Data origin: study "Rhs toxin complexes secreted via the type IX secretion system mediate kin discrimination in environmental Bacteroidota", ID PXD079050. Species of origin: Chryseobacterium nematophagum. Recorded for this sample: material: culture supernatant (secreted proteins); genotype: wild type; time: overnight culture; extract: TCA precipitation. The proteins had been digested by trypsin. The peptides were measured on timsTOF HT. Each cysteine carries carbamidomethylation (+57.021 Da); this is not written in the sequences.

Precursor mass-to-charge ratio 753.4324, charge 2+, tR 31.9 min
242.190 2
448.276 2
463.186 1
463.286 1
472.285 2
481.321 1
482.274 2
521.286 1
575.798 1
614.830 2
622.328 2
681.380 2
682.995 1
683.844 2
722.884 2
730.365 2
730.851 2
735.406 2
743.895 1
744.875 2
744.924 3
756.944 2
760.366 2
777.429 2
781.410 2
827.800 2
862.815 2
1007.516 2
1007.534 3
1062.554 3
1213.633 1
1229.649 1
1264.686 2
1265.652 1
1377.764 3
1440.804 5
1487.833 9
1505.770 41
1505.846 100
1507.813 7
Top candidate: KLGTVTEITDSTIK
Probability correct: 0.90
Runners-up: none
PTMs: none
Calculated monoisotopic mass: 1504.8348 Da
Share of listed intensity explained: 11%
Cleavages seen: 6 of 13
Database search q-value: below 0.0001
Observed mass: 1504.850 Da
Order taken from the database: G3-V5, T6-E7, I8-T9, S11-K14
Peak labels: b2 = 242.190 | y4 = 448.276 | b9^2 = 472.285 | b5-H2O = 481.321 | b10-NH3^2 = 521.286 | b12-H2O^2 = 614.830 | precursor-NH3^2 = 744.924 | y7 = 777.429 | y9 = 1007.534 | b12-NH3 = 1229.649 | y12 = 1264.686 | y13 = 1377.764